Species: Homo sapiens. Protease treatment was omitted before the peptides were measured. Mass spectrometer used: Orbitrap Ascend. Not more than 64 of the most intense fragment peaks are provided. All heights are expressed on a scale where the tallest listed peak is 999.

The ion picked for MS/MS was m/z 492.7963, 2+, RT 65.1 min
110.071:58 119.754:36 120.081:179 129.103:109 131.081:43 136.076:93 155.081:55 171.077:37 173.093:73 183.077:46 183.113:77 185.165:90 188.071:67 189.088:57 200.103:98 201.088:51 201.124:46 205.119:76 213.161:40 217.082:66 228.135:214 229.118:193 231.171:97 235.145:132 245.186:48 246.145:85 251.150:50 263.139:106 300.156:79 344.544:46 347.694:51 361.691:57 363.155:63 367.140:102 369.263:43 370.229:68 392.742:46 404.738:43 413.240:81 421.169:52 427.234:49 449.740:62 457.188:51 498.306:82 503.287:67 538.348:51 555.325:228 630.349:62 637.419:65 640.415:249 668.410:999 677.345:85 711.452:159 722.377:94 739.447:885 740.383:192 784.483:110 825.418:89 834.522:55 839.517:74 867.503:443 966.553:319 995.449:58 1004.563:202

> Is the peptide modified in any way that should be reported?
Nope.

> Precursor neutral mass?
Taking the proton mass 1.00728 off the m/z and then multiplying by 2 gives 983.578 Da.

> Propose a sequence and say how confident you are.
  RLVEGLAQV (secure, 99%)

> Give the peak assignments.
int LV-CO at 185.165; int AQ at 200.103; int LV at 213.161; y2-H2O at 228.135; y2-NH3 at 229.118; y2 at 246.145; y3-NH3 at 300.156; b3 at 369.263; b7²⁺ at 370.229; y4-NH3 at 413.240; b4 at 498.306; b5 at 555.325; a6 at 640.415; b6 at 668.410; a7 at 711.452; b7 at 739.447; a8 at 839.517; b8 at 867.503
Looks chimeric with: EAFVRHIL (2+, m/z 492.79): b2 at 201.088; y2 at 245.186; y4 at 538.348; y5 at 637.419; b6 at 740.383; y6 at 784.483